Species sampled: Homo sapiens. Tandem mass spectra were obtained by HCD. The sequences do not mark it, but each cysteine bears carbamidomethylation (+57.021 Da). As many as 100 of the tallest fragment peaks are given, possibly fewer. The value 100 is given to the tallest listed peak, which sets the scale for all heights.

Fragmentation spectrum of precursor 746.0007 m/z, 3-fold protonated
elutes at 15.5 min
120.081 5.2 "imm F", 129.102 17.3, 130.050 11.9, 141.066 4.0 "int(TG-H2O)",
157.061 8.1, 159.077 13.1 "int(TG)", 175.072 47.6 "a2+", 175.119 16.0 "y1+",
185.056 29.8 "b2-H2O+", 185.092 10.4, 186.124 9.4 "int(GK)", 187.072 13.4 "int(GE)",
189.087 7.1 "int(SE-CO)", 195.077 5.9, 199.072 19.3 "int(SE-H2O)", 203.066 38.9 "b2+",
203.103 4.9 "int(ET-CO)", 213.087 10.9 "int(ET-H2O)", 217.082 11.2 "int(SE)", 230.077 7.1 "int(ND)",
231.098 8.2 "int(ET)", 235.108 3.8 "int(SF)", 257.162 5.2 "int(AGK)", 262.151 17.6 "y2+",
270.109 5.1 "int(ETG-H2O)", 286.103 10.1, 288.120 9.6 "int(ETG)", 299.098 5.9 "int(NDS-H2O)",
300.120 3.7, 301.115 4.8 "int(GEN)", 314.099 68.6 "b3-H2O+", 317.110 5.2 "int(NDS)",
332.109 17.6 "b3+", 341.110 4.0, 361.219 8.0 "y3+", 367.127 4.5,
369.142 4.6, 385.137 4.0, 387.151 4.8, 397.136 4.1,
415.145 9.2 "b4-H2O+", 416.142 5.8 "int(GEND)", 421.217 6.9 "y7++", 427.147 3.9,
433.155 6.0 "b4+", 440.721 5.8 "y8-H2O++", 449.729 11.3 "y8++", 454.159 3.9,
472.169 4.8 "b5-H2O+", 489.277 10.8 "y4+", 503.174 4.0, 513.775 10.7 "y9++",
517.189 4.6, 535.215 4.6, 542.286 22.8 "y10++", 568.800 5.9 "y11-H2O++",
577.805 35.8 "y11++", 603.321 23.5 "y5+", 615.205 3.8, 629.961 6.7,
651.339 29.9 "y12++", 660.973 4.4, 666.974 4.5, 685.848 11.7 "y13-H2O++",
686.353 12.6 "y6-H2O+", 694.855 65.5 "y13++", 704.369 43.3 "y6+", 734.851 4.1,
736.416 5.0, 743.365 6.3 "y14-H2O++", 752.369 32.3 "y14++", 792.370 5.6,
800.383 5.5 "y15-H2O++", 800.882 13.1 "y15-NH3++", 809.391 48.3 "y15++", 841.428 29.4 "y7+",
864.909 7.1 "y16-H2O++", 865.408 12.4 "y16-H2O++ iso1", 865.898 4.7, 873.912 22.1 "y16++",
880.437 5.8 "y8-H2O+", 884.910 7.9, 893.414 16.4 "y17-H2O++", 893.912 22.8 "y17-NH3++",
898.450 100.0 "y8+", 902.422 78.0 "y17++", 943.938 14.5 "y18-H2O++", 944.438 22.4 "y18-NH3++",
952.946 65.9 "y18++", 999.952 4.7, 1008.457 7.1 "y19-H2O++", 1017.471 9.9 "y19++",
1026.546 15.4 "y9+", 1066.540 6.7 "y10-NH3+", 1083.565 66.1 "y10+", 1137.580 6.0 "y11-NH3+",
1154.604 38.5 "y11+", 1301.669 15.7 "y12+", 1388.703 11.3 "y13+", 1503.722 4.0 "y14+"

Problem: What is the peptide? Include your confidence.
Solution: DSETGENDSFAGKGHTNQVSR, probability 99%